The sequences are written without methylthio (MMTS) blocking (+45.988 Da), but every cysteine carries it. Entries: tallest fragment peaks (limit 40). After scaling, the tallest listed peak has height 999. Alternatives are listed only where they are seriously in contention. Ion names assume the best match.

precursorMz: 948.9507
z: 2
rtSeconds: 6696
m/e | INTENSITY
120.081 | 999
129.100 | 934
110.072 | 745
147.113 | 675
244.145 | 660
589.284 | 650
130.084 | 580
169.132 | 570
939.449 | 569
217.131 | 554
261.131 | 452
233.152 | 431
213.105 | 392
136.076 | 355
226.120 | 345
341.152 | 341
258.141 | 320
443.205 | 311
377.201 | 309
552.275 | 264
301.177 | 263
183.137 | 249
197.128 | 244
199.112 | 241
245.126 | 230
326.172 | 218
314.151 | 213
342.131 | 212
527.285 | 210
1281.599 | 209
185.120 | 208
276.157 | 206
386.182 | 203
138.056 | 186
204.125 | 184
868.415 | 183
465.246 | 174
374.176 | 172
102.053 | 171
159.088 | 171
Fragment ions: y1 +K = 147.11; y4 +FNG = 465.25; y5 +S = 552.28; y8 +NTT = 868.42; y9 +A = 939.45; y12 +DNI = 1281.60; b3 +LME = 374.18; y1-NH3 = 130.08; imm(F) = 120.08
Proposed peptide: LMEELDNIANTTSFNGK (fairly high)
Theoretical neutral mass: 1895.8935 Da; Mass error: -3.5 ppm; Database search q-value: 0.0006; Observed mass: 1895.887 Da; Order taken from the database: L1-E3, E4-L5, D6-I8, N10-T12, F14-G16

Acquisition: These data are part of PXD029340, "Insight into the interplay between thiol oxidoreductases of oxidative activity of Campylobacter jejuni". The biological material was derived from Campylobacter jejuni subsp. jejuni 81116. The digesting enzyme was trypsin. Note that the instrument was Q Exactive.